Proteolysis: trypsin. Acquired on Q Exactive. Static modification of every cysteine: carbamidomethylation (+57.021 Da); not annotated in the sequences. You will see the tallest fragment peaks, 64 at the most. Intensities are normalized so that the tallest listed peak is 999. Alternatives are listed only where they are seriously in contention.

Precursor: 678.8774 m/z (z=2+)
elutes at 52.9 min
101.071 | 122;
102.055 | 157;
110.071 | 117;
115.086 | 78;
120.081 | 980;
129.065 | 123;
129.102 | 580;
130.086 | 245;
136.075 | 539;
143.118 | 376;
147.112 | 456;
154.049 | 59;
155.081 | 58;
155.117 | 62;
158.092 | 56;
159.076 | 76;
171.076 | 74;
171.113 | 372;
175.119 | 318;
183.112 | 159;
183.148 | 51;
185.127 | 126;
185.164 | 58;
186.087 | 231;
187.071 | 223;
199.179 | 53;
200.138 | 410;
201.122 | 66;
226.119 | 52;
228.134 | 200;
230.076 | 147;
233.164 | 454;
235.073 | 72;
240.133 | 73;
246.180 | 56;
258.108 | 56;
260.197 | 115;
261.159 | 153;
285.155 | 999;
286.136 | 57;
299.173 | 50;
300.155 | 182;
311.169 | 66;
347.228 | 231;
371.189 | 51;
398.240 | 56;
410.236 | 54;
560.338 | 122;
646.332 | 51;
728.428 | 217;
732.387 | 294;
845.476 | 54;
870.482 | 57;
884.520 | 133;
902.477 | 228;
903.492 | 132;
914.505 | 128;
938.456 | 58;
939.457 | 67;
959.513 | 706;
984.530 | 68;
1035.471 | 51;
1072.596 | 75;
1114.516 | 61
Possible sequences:
#1 VANLGGLGDNVTVK	0.99
Modifications: none | Monoisotopic mass: 1355.7409 Da | Precursor error: -0.5 ppm | Cleavages seen: 9 of 13 | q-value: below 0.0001
Identified fragments:
  129.102 y1-H2O
  130.086 y1-NH3
  143.118 a2
  147.112 y1
  171.113 b2
  228.134 internal LGG
  246.180 y2
  285.155 b3
  299.173 internal ANL
  347.228 y3
  398.240 b4
  560.338 y5
  732.387 y7
  845.476 y8
  959.513 y10
  1072.596 y11